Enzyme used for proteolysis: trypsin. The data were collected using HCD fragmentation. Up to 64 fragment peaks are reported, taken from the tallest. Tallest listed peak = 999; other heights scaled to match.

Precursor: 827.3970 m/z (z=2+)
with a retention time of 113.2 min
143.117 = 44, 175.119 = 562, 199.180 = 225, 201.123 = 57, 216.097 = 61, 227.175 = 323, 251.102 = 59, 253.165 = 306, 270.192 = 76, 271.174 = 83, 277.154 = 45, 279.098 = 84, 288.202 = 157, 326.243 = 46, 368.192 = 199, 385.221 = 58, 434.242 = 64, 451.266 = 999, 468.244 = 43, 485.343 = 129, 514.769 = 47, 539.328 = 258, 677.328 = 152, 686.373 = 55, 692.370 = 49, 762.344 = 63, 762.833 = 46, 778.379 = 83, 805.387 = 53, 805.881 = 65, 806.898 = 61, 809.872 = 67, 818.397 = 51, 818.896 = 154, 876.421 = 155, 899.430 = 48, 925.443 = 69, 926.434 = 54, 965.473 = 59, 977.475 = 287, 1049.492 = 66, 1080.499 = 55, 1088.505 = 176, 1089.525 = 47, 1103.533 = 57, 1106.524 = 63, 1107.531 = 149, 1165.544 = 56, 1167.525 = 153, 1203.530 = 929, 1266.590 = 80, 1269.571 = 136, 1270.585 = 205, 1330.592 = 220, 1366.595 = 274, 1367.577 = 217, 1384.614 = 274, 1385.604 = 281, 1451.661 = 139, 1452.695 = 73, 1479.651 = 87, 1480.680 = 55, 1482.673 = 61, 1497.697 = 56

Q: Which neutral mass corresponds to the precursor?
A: 1652.779 Da = 2 × (m/z − 1.00728).

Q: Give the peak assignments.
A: 175.119 [y1 +R], 288.202 [y2 +L], 451.266 [y3 +Y], 876.421 [y6 +FYD], 977.475 [y7 +T], 1106.524 [y8 +E], 1269.571 [y9 +Y], 1384.614 [y10 +D], 270.192 [b2 +LR], 385.221 [b3 +D], 677.328 [b5 +YE], 778.379 [b6 +T], 925.443 [b7 +F], 1088.505 [b8 +Y], 1203.530 [b9 +D], 1366.595 [b10 +Y], 1479.651 [b11 +L], 271.174 [y2-NH3], 434.242 [y3-NH3], 1367.577 [y10-NH3], 762.344 [y11-NH3^2], 253.165 [b2-NH3], 368.192 [b3-NH3], 818.397 [parent-H2O^2], 818.896 [parent-NH3^2], 251.102 [internal DY-CO], 277.154 [internal YL], 279.098 [internal DY], 1270.585 [y9 13C]

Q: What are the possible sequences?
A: LRDYETFYDYLR (0.99)

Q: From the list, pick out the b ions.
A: b2, b3, b5, b6, b7, b8, b9, b10 and b11.

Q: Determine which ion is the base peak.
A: The peak at m/z 451.266 belongs to y3, i.e. the last 3 residues (YLR), charge 1+.

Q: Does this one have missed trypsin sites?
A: 1, C-terminal to R2.

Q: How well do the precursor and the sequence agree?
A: Using the theoretical m/z of 827.3990, one obtains an error of -2.4 ppm.